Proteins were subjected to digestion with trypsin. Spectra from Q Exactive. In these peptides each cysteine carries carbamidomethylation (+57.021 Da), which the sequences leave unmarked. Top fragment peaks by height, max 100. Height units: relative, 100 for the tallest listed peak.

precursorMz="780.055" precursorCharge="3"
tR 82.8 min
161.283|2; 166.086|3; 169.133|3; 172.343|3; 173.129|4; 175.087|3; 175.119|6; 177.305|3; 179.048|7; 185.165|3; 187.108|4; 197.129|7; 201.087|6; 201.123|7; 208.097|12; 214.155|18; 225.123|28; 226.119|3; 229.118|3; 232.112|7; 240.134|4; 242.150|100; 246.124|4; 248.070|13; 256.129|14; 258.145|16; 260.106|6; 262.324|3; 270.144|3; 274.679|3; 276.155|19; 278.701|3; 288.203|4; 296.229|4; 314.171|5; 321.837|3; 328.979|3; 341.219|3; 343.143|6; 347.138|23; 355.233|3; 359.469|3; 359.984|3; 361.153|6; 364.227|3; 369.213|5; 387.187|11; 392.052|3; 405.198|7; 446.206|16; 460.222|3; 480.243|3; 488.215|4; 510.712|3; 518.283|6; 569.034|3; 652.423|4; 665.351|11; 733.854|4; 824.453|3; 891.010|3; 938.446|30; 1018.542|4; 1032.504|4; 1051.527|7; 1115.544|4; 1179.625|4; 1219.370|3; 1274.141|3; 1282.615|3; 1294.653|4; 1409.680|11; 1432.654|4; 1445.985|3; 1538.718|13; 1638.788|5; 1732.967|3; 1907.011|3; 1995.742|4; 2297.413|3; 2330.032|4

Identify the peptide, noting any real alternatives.
IQISCVVEDDKIGTDFLEEK (prob. 99%)

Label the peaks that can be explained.
276.155	y2
405.198	y3
518.283	y4
665.351	y5
938.446	y8
1051.527	y9
1179.625	y10
1294.653	y11
1409.680	y12
1538.718	y13
242.150	b2
355.233	b3
258.145	y2-H2O
387.187	y3-H2O
225.123	b2-NH3
214.155	a2
173.129	internal IS-CO
201.123	internal IS
229.118	internal VE
232.112	internal CV-CO
248.070	internal SC
260.106	internal CV
343.143	internal ISC-H2O
347.138	internal SCV
361.153	internal ISC
446.206	internal SCVV
460.222	internal ISCV
488.215	internal CVVE

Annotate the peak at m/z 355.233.
The ion observed at m/z 355.233 is b3. It represents the first 3 residues (IQI), charge 1+.